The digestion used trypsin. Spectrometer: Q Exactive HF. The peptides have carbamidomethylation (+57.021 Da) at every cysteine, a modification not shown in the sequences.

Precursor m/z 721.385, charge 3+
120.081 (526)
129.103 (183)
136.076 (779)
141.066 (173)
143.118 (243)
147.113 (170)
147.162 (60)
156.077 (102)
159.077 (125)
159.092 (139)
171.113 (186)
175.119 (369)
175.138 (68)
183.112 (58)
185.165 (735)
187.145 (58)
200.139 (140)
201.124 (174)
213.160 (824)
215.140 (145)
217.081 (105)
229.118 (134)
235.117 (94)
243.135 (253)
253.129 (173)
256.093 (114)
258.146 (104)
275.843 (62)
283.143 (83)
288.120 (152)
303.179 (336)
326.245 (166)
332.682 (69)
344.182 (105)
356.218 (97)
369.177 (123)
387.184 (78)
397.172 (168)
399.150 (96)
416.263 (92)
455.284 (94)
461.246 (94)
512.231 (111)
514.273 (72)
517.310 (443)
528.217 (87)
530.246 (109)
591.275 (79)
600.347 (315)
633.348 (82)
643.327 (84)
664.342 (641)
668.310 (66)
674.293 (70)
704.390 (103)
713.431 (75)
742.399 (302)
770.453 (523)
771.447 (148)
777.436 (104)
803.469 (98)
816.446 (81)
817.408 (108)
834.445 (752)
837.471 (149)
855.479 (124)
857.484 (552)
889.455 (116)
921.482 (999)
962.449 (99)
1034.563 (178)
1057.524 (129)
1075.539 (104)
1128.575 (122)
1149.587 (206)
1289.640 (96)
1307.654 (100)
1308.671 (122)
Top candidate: VLLETADLGTDLSGIM(ox)TLQR (confidence 0.99)
PTMs: oxidation on M16
Fragment assignments:
921.482: y8
213.160: b2
834.445: y7
185.165: a2
664.342: y5
857.484: y8-64
770.453: y7-64
517.310: y4
175.119: y1
303.179: y2
600.347: y5-64
742.399: b7
243.135: internal LE
143.118: internal LG-28
1149.587: y10
171.113: internal LG
1034.563: y9
201.124: internal LS
141.066: internal GT-18
326.245: b3
288.120: internal TAD
837.471: b8-18
215.140: internal TL
229.118: internal DL
159.077: internal GT
855.479: b8
1128.575: b11
817.408: y7-17
344.182: internal LET
217.081: internal TD
777.436: y6
258.146: internal LSG
1307.654: y12
356.218: internal LLE
1289.640: y12-18
461.246: y8^2
455.284: b4
416.263: y3
816.446: y7-18
713.431: y6-64
332.682: y5^2
183.112: internal LS-18
187.145: internal TL-28